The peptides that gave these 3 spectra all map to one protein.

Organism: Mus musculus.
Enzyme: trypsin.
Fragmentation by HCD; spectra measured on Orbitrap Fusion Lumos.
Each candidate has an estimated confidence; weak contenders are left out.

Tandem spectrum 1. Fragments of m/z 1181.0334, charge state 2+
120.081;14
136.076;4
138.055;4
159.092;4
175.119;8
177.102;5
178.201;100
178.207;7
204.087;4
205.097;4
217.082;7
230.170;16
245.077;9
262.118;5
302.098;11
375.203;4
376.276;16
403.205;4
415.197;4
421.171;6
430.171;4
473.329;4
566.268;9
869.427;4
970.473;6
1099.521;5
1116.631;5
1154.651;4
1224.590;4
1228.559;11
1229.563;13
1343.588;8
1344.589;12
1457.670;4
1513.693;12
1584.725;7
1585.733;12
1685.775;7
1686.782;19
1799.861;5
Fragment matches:
m/z 175.12: y1+ +R
m/z 403.21: y4+ +GGN
m/z 566.27: y5+ +Y
m/z 869.43: y8+ +GFV
m/z 970.47: y9+ +T
m/z 1099.52: y10+ +E
m/z 1228.56: y11+ +E
m/z 1343.59: y12+ +D
m/z 1513.69: y14+ +GI
m/z 1584.73: y15+ +A
m/z 1685.78: y16+ +T
m/z 245.08: b2+ +DE
m/z 302.10: b3+ +G
m/z 217.08: a2+
m/z 375.20: FNI internal
m/z 120.08: imm(F)
m/z 136.08: imm(Y)
m/z 1229.56: y11+ isotope
m/z 1344.59: y12+ isotope
m/z 1585.73: y15+ isotope
Interpretation: DEGFNITAGIDEETGFVYGGNR, probability 0.99

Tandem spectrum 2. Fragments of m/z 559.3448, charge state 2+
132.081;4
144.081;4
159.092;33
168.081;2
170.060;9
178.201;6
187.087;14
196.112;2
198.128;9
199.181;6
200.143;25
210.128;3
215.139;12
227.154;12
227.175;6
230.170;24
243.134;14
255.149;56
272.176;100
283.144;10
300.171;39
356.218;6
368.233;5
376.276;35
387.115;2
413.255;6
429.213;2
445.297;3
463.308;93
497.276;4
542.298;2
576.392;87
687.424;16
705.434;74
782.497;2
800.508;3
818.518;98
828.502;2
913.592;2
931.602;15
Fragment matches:
m/z 376.28: y1+ +K[TMT6plex]
m/z 463.31: y2+ +S
m/z 576.39: y3+ +L
m/z 705.43: y4+ +E
m/z 818.52: y5+ +L
m/z 931.60: y6+ +L
m/z 300.17: b2+ +WL
m/z 413.26: b3+ +L
m/z 542.30: b4+ +E
m/z 445.30: y2-H2O+
m/z 687.42: y4-H2O+
m/z 800.51: y5-H2O+
m/z 913.59: y6-H2O+
m/z 272.18: a2+
m/z 199.18: LL-CO internal
m/z 215.14: LE-CO internal
m/z 227.18: LL internal
m/z 243.13: LE internal
m/z 356.22: LLE internal
m/z 159.09: imm(W)
m/z 230.17: cleaved tag
Interpretation: WLLELSK[TMT6plex], probability 0.99

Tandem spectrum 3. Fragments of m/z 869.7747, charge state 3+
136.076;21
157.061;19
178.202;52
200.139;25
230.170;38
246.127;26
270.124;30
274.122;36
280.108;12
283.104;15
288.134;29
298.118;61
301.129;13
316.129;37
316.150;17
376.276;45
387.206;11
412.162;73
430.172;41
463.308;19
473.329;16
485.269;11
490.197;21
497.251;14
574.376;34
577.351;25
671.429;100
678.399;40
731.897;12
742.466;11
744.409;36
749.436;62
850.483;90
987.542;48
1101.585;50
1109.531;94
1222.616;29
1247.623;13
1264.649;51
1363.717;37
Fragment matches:
m/z 376.28: y1+ +K[TMT6plex]
m/z 463.31: y2+ +S
m/z 577.35: y3+ +N
m/z 678.40: y4+ +T
m/z 749.44: y5+ +A
m/z 850.48: y6+ +T
m/z 987.54: y7+ +H
m/z 1101.59: y8+ +N
m/z 1264.65: y9+ +Y
m/z 1363.72: y10+ +V
m/z 731.90: y11++ +V
m/z 316.13: b2+ +EW
m/z 430.17: b3+ +N
m/z 485.27: y7-H2O++
m/z 1247.62: y9-NH3+
m/z 298.12: b2-H2O+
m/z 412.16: b3-H2O+
m/z 288.13: a2+
m/z 246.13: LC[Carbamidomethyl]-CO internal
m/z 274.12: LC[Carbamidomethyl] internal
m/z 301.13: WN internal
m/z 316.15: TDV internal
m/z 387.21: ILC[Carbamidomethyl] internal
m/z 490.20: C[Carbamidomethyl]ITD internal
m/z 136.08: imm(Y)
m/z 230.17: cleaved tag
Interpretation: EWNILC[Carbamidomethyl]ITDVVYNHTATNSK[TMT6plex], probability 0.99

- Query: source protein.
  Glycogen debranching enzyme (Agl, F8VPN4).